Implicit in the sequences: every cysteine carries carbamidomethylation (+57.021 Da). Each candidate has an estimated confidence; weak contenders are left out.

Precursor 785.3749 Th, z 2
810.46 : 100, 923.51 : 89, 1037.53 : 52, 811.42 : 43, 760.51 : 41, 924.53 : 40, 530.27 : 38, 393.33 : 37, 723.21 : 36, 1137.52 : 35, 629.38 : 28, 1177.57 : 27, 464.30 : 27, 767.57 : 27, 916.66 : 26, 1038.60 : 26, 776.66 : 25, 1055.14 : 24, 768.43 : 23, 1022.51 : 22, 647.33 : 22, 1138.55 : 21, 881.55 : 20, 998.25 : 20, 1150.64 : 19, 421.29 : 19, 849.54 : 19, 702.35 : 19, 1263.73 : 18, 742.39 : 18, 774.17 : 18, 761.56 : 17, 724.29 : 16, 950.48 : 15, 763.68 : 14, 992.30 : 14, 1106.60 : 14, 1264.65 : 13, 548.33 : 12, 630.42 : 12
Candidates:
- EGFVDVISCVASMR 99%
Modifications: only the fixed ones | Precursor mass error: +1.6 ppm | Matched intensity: 65% | Cleavages seen: 7 of 13 | Measured neutral mass: 1568.735 Da | Order not fixed by the main ion series: E1-V4, C9-V10, S12-R14
Fragment annotation:
* 393.33 = y(3)
* 464.30 = y(4)
* 530.27 = b(5)-H2O
* 548.33 = b(5)
* 629.38 = b(6)-H2O
* 630.42 = b(6)-H2O iso1
* 647.33 = b(6)
* 723.21 = y(6)
* 724.29 = y(6) iso1
* 742.39 = b(7)-H2O
* 760.51 = b(7)
* 761.56 = b(7) iso1
* 776.66 = prec-H2O^2
* 810.46 = y(7)
* 811.42 = y(7) iso1
* 923.51 = y(8)
* 924.53 = y(8) iso1
* 1022.51 = y(9)
* 1106.60 = b(10)
* 1137.52 = y(10)
* 1138.55 = y(10) iso1
* 1177.57 = b(11)

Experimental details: Organism(s): Magallana gigas. Experimental condition: material: gill mitochondria; extract: phosphoprotein-enriched mitochondrial proteins. The protein sample was treated with trypsin for digestion. The fragment scans are low resolution (about ±0.5 m/z).